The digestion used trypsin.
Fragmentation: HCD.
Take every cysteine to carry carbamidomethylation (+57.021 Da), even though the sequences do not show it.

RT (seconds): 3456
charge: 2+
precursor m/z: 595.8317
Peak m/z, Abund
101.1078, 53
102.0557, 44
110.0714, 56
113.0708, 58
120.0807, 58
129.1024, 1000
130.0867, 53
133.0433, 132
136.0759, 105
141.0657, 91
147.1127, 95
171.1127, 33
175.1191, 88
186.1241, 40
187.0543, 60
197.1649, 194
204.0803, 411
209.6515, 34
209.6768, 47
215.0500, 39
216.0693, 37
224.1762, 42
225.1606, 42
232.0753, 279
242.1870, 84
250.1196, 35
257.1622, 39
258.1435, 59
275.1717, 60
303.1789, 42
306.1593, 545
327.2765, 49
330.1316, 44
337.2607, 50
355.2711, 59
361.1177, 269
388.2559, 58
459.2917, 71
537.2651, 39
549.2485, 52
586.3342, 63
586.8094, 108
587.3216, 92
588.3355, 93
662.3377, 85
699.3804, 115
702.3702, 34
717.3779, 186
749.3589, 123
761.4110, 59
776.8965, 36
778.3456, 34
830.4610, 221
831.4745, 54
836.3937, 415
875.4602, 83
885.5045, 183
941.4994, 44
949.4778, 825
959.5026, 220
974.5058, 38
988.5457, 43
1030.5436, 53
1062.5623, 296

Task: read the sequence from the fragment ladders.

The precursor ion at m/z 595.8317 carries charge 2+, so its neutral mass is 1189.649 Da.

y-ion ladder, read starting at the C-terminus, from H2O plus a proton (19.018):
y1 175.1191: +156.1013 = R
y2 306.1593: +131.0402 = M
y4 549.2485: +243.0892 = a gap that could be D + Q, or E + N, or G + W
y6 749.3589: +200.1104 = a gap that could be L/I + S, or T + V
y7 836.3937: +87.0348 = S
y8 949.4778: +113.0841 = L/I
y9 1062.5623: +113.0845 = L/I
Remaining mass between the last y ion and MH+: 128.09 = K

Start at 1.007 (a proton) and follow the b series from the N-terminus:
b2 242.1870: +241.1797 = a gap that could be K + L/I
b3 355.2711: +113.0841 = L/I
b ion 885.5045: +530.2334 = unidentified residues
Spacing between the final b ion and MH+ minus water: 287.14 = a gap that could be M + R, or T + W

From these steps alone: KLLS{200.1104}{243.0892}MR. L is written for L/I.

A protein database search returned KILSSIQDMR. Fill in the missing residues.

200.1104 = SI (calculated 200.116)
243.0892 = QD (calculated 243.086)
Total: 1189.649 Da calculated, 1189.649 Da from the precursor.

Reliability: 99%
Matched peaks: 101.1078 -> a_1; 175.1191 -> y_1; 224.1762 -> b_2-H2O; 225.1606 -> b_2-NH3; 242.1870 -> b_2; 306.1593 -> y_2; 327.2765 -> a_3; 337.2607 -> b_3-H2O; 355.2711 -> b_3; 549.2485 -> y_4; 587.3216 -> precursor-NH3++; 749.3589 -> y_6; 836.3937 -> y_7; 885.5045 -> b_8; 949.4778 -> y_8; 1062.5623 -> y_9